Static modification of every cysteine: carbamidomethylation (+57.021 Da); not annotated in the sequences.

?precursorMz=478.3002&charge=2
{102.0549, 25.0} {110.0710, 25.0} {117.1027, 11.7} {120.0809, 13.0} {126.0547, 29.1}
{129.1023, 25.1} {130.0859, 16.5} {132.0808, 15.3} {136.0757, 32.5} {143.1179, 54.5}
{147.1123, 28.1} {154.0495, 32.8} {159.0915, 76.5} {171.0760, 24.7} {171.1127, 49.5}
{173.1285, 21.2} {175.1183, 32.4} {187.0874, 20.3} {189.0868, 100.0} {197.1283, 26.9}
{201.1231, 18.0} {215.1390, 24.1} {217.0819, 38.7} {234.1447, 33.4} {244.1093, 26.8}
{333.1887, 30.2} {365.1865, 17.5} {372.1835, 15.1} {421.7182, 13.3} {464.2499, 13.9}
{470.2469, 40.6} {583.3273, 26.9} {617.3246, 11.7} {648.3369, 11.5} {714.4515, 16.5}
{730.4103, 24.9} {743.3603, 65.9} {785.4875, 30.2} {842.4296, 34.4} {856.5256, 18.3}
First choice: VAAGNALLVK (probable, 90%)
Mods: none | Elemental formula: C43H78N12O12 | Calculated mass: 954.5862 Da | Mass error: -0.4 ppm | Matched intensity: 20% | Bonds covered: 4 of 9 | Taxon: Cupriavidus metallidurans | Precursor neutral mass: 954.586 Da
Assignments: 143.12 a2; 171.11 b2; 785.49 y8; 147.11 y1; 129.10 y1-H2O; 856.53 y9; 130.09 y1-NH3; 714.45 y7

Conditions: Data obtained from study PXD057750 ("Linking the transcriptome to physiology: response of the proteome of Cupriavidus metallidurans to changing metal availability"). The sample was sourced from Cupriavidus metallidurans CH34. Experimental condition: medium: Tris-buffered mineral salt medium with sodium gluconate. The protease here was trypsin. Data were collected with HCD fragmentation on Orbitrap Exploris 480.